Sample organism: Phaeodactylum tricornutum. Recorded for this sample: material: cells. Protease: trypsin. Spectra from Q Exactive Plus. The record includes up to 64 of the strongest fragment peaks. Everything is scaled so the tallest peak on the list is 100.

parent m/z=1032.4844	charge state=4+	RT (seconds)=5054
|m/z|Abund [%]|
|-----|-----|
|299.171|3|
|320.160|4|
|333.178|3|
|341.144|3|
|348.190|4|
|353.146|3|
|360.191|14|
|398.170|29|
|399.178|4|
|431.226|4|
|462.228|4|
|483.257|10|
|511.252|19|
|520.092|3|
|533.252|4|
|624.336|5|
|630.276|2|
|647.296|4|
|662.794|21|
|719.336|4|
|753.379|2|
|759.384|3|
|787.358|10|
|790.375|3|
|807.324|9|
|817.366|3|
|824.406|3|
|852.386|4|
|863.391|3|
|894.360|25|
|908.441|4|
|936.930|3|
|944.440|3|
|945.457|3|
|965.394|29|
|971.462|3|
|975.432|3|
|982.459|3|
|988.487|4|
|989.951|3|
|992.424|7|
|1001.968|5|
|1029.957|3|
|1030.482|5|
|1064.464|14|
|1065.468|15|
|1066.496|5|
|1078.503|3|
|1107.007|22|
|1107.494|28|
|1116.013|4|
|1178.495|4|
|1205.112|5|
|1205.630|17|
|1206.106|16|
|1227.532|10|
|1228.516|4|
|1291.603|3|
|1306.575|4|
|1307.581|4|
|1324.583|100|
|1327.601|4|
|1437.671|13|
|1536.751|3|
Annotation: -
Hits: no reliable match
Neutral mass: 4125.908 Da